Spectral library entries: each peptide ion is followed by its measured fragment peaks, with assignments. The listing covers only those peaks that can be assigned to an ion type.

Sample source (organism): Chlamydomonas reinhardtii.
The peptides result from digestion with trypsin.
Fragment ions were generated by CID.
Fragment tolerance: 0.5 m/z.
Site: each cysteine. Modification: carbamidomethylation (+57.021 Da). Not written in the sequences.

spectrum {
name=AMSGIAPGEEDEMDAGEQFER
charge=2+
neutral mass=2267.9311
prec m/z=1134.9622
Product m/z        relative abundance label
========================================================
531.25             81                 b_6
765.42             94                 y_6
836.46             103                y_7
837.49             50                 y_7 13C
870.07             480                y_15(2+)
905.59             392                y_16(2+)
951.51             120                y_8
990.60             60                 y_18(2+)
1082.60            176                y_9
1083.56            58                 y_9 13C
1099.66            343                y_20(2+)
1211.64            61                 y_10
1212.60            51                 y_10 13C
1318.74            64                 b_13
1319.74            53                 b_13 13C
1326.68            50                 y_11
1433.63            62                 b_14
1455.59            68                 y_12
1456.65            50                 y_12 13C
1504.68            56                 b_15
1641.65            57                 y_14
1738.70            999                y_15
1739.69            745                y_15 13C
1809.71            210                y_16
1810.69            190                y_16 13C
}
Reliability: very likely

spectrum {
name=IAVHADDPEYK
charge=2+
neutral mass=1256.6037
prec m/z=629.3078
Product m/z        relative abundance label
========================================================
310.22             180                y_2
393.31             40                 a_4
421.31             84                 b_4
439.22             88                 y_3
488.02             390                y_8(2+)
492.30             79                 b_5
493.33             30                 b_5 13C
536.29             999                y_4
572.96             128                y_10(2+)
607.35             141                b_6
608.40             71                 b_6 13C
620.44             249                precursor-18(2+)
651.31             78                 y_5
722.32             931                b_7
723.27             404                b_7 13C
748.25             45                 y_6-18
766.33             110                y_6
767.33             41                 y_6 13C
837.33             231                y_7
838.34             118                y_7 13C
948.43             235                b_9
949.40             118                b_9 13C
974.42             120                y_8
975.38             66                 y_8 13C
1111.52            52                 b_10
1112.47            36                 b_10 13C
}
Reliability: near certain

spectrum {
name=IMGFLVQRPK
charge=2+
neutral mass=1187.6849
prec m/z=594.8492
Product m/z        relative abundance label
========================================================
217.12             152                a_2
244.20             96                 y_2
245.18             107                b_2
302.12             109                b_3
400.26             235                y_3
401.25             41                 y_3 13C
421.20             275                a_4
431.28             63                 b_4-18
444.46             139                y_7(2+)
449.21             200                b_4
450.22             39                 b_4 13C
472.91             999                y_8(2+)
510.28             55                 y_4-18
528.29             542                y_4
529.31             115                y_4 13C
534.29             107                a_5
538.40             766                y_9(2+)
562.25             98                 b_5
585.98             184                precursor-18(2+)
610.37             32                 y_5-17
627.37             808                y_5
628.38             215                y_5 13C
661.42             77                 b_6
662.30             32                 b_6 13C
723.44             51                 y_6-17
740.44             724                y_6
741.39             243                y_6 13C
887.52             97                 y_7
888.54             63                 y_7 13C
944.55             959                y_8
1075.63            56                 y_9
1076.70            46                 y_9 13C
}
Reliability: near certain